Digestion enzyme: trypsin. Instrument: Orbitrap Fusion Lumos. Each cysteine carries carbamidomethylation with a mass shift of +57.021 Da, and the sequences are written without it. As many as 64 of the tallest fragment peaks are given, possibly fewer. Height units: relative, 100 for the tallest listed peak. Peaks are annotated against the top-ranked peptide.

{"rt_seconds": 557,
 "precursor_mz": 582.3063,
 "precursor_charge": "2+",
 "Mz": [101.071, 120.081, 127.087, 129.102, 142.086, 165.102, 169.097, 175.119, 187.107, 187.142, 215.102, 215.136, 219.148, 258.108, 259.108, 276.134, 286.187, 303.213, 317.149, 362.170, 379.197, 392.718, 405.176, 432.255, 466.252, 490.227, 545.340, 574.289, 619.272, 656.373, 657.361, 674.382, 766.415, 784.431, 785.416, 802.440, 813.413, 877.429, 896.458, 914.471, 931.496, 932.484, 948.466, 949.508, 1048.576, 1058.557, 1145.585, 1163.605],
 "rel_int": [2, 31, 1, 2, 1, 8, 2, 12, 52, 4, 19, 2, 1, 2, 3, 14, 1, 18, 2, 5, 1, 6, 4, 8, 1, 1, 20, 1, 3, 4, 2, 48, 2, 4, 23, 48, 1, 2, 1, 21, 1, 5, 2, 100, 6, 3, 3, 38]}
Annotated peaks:
- y_1, 175.12
- y_2, 303.21
- y_3, 432.26
- y_4, 545.34
- y_5, 674.38
- y_6, 802.44
- y_7, 949.51
- y_8, 1048.58
- b_2, 215.10
- b_3, 362.17
- b_4, 490.23
- b_5, 619.27
- y_2-NH3, 286.19
- y_5-H2O, 656.37
- y_5-NH3, 657.36
- y_6-H2O, 784.43
- y_6-NH3, 785.42
- y_6-H2O 2+, 392.72
- y_7-H2O, 931.50
- y_7-NH3, 932.48
- y_7-H2O 2+, 466.25
- a_2, 187.11
- prec, 1163.61
- int. QE, 258.11
- int. FQ, 276.13
- int. FQE, 405.18
- Imm-Q, 101.07
- Imm-F, 120.08
Sequence: DVFQELEKR
Match confidence: 99%
Modifications: none | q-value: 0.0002 | Order not shown by the fragments: none